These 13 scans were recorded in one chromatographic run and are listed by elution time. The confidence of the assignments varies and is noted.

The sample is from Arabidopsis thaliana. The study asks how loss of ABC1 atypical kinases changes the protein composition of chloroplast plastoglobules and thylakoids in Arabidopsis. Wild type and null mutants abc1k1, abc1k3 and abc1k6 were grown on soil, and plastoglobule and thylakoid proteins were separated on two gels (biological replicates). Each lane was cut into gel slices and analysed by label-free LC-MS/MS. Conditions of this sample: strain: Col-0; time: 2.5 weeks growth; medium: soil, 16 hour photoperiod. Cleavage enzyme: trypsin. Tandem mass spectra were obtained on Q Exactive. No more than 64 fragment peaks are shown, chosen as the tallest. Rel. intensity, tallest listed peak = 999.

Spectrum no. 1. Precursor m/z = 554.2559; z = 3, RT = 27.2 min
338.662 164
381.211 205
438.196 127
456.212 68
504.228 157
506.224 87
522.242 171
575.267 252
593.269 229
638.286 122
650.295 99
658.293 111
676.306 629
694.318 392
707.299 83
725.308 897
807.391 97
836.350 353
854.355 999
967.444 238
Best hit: HTPEGATLESDW[Dioxidation]SAK [0.40]; else anything else [0.60]
Measured neutral mass: 1659.746 Da
Ion assignments: 338.66 (b7-H2O^2); 456.21 (internal PEGAT); 504.23 (b5-H2O); 506.22 (y4-NH3); 575.27 (b6-H2O); 593.27 (b6); 638.29 (y5); 676.31 (b7-H2O); 694.32 (b7); 707.30 (y6-H2O); 725.31 (y6); 807.39 (b8); 836.35 (y7-H2O); 854.36 (y7); 967.44 (y8)

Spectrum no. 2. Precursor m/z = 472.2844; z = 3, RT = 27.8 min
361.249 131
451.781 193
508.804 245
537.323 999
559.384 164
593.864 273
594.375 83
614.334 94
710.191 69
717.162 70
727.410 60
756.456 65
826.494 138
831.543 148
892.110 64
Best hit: EVLGNASK[Carbamidomethyl]VVLTK [0.70]; else anything else [0.30]
Measured neutral mass: 1413.831 Da
Ion assignments: 361.25 (y3); 451.78 (y8^2); 508.80 (y9^2); 537.32 (y10^2); 559.38 (y5); 593.86 (y11^2); 831.54 (y7)

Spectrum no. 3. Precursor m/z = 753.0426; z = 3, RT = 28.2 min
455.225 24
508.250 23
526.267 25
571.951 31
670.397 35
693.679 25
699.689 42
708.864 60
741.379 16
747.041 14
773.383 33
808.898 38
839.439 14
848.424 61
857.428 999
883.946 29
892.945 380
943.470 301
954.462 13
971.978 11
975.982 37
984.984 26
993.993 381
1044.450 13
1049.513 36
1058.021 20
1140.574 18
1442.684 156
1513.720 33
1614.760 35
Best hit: AAQTTAPAESTASVDADRLEPR [0.90]
Modified residues: none
Monoisotopic mass: 2256.0982 Da
Measured neutral mass: 2256.106 Da
Cleavage: one end was not made by the enzyme
Ion assignments: 455.23 (b5-H2O); 526.27 (b6-H2O); 670.40 (y5); 708.86 (y13^2); 747.04 (precursor-H2O^3); 773.38 (y14^2); 808.90 (y15^2); 839.44 (y7-NH3); 848.42 (y16-H2O^2); 857.43 (y16^2); 883.95 (y17-H2O^2); 892.95 (y17^2); 943.47 (y18^2); 954.46 (y8-NH3); 984.98 (y19-H2O^2); 993.99 (y19^2); 1049.51 (y20-NH3^2); 1058.02 (y20^2); 1140.57 (y10-NH3)

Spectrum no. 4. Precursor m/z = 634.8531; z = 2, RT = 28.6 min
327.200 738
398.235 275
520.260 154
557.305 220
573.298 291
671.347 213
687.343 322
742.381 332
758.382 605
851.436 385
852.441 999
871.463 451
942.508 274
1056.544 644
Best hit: VINALANP[Oxidation]IDGR [0.65]; else anything else [0.35]
Measured neutral mass: 1267.692 Da
Ion assignments: 327.20 (b3); 398.24 (b4); 520.26 (y10-NH3^2); 573.30 (y5); 687.34 (y6); 758.38 (y7); 871.46 (y8); 942.51 (y9); 1056.54 (y10)

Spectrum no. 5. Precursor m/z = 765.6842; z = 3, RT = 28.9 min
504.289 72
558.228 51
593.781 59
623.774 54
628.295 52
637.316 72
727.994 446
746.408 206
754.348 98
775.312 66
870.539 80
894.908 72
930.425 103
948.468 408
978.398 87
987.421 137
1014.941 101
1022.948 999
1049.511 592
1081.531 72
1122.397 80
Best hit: LHADAHDFDSHTSDLEEISR [0.90]
Modified residues: none
Monoisotopic mass: 2294.0200 Da
Measured neutral mass: 2294.031 Da
Cleavage: one end was not made by the enzyme
Ion assignments: 593.78 (y10^2); 623.77 (b11^2); 628.30 (y11-H2O^2); 637.32 (y11^2); 746.41 (y6); 775.31 (b14^2); 948.47 (y8); 987.42 (y17^2); 1022.95 (y18^2); 1049.51 (y9)

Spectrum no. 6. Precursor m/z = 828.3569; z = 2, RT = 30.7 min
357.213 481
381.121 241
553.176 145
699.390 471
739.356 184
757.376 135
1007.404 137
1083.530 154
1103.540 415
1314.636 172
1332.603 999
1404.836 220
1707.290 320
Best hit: C[Carbamidomethyl]YGGDSSTEPYIVAH [0.90]
Modified residues: carbamidomethylation on C1
Monoisotopic mass: 1654.6933 Da
Measured neutral mass: 1654.699 Da
Cleavage: one end was not made by the enzyme
Ion assignments: 381.12 (b3); 553.18 (b5); 699.39 (y6); 1103.54 (y10); 1332.60 (y13)

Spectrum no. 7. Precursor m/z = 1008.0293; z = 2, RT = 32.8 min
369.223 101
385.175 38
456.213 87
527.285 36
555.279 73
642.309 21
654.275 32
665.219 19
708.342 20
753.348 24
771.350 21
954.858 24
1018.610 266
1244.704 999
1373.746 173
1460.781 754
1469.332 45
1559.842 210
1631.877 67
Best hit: PESAAVSEPEPPTQILPPR [0.90]
Modified residues: none
Monoisotopic mass: 2014.0371 Da
Measured neutral mass: 2014.044 Da
Cleavage: one end was not made by the enzyme
Ion assignments: 369.22 (y3); 385.18 (b4); 456.21 (b5); 527.29 (a6); 555.28 (b6); 642.31 (b7); 753.35 (b8-H2O); 771.35 (b8); 1018.61 (y9); 1244.70 (y11); 1373.75 (y12); 1460.78 (y13); 1559.84 (y14)

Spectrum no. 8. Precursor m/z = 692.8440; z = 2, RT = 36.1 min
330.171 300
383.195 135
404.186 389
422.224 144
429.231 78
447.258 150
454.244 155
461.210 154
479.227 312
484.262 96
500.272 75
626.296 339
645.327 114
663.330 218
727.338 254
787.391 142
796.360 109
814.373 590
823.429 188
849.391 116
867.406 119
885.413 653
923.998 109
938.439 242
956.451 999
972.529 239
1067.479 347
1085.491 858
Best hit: VSIEAASTFGW[Dioxidation]GK [0.85]; else anything else [0.15]
Modified residues: dioxidation on W11
Monoisotopic mass: 1383.6670 Da
Measured neutral mass: 1383.673 Da
Ion assignments: 429.23 (b4); 479.23 (y4); 500.27 (b5); 626.30 (y5); 727.34 (y6); 796.36 (y7-H2O); 814.37 (y7); 867.41 (y8-H2O); 885.41 (y8); 938.44 (y9-H2O); 956.45 (y9); 1067.48 (y10-H2O); 1085.49 (y10)

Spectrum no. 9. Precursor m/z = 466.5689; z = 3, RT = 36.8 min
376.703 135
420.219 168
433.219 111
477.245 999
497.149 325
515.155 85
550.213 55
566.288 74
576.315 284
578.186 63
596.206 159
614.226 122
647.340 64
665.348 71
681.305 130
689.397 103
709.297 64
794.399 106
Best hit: DIDEVILVGGSTR plus an aluminium ion in place of three protons (+23.958 Da), site not determined [0.90]
Measured neutral mass: 1396.685 Da
Ion assignments: 420.22 (y4); 477.25 (y5); 497.15 (b4); 576.32 (y6); 596.21 (b5); 681.31 (a6); 689.40 (y7); 709.30 (b6)

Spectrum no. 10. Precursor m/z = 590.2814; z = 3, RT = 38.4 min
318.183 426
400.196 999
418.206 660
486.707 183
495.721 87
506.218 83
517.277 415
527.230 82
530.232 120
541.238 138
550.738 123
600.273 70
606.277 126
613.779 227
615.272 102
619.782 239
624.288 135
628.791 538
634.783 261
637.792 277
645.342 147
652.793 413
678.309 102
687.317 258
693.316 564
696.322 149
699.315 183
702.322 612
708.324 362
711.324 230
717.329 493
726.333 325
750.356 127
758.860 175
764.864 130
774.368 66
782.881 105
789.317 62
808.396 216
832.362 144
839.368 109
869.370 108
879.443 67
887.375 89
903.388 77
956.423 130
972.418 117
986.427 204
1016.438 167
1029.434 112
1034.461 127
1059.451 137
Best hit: unassigned
Measured neutral mass: 1767.822 Da

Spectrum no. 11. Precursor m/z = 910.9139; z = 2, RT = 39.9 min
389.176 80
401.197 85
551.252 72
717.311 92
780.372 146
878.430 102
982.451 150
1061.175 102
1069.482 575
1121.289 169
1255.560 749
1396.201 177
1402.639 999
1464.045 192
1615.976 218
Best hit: AM[Oxidation]TVFWSAMAQSMTSR [0.90]
Modified residues: oxidation on M2
Monoisotopic mass: 1819.8055 Da
Measured neutral mass: 1819.813 Da
Ion assignments: 780.37 (y7); 982.45 (y9); 1069.48 (y10); 1255.56 (y11); 1402.64 (y12)

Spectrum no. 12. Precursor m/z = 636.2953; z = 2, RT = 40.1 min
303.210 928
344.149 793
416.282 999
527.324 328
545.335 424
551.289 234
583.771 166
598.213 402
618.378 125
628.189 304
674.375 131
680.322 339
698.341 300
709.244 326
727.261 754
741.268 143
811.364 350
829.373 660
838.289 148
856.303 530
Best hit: DLDVMEELGVK, carrying an aluminium ion in place of three protons (+23.958 Da) at an undetermined site [0.90]
Measured neutral mass: 1270.576 Da
Ion assignments: 303.21 (y3); 344.15 (b3); 527.32 (y5-H2O); 545.34 (y5); 680.32 (y6-H2O); 698.34 (y6); 709.24 (b6-H2O); 727.26 (b6); 811.36 (y7-H2O); 829.37 (y7); 838.29 (b7-H2O); 856.30 (b7)

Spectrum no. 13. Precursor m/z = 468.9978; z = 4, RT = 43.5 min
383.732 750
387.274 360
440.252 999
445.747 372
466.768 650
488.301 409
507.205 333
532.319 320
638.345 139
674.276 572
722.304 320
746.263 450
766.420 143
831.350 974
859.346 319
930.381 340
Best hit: no confident match
Measured neutral mass: 1871.962 Da